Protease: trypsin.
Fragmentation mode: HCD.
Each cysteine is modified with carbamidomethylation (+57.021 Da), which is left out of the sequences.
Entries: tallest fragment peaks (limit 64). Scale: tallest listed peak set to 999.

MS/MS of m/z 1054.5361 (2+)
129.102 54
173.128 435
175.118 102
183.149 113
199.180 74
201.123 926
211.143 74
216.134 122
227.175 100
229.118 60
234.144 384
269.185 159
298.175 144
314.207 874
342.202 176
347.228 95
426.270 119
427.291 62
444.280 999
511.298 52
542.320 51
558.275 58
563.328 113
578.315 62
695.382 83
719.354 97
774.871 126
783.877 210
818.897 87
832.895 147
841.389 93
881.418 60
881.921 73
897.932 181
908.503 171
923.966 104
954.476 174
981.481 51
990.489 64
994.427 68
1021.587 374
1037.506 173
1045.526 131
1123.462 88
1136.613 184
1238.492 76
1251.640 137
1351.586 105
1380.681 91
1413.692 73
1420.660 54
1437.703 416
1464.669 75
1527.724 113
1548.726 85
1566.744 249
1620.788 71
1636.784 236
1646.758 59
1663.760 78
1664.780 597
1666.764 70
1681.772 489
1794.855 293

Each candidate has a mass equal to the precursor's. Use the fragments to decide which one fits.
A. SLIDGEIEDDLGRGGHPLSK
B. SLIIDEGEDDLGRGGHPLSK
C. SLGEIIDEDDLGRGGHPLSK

B

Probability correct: 99%
What each peak is:
y1-H2O 129.102
a2 173.128
internal PL-CO 183.149
internal LI-CO 199.180
b2 201.123
internal PL 211.143
y2-H2O 216.134
internal LI 227.175
internal ID 229.118
y2 234.144
internal PLS 298.175
b3 314.207
internal IID 342.202
y3 347.228
y4-H2O 426.270
b4 427.291
y4 444.280
y10^2 511.298
b5 542.320
y5-H2O 563.328
y7 695.382
y14^2 719.354
y15-H2O^2 774.871
y15^2 783.877
b16^2 832.895
y16^2 841.389
b17^2 881.418
b17^2+i 881.921
y17^2 897.932
y9 908.503
y18^2 954.476
b19^2 981.481
y10 1021.587
precursor-H2O^2 1045.526
y11 1136.613
y12 1251.640
y13 1380.681
b13 1413.692
y14 1437.703
b15 1527.724
y15-H2O 1548.726
y15 1566.744
a16 1636.784
b16-H2O 1646.758
y16-H2O 1663.760
b16 1664.780
y16 1681.772
y17 1794.855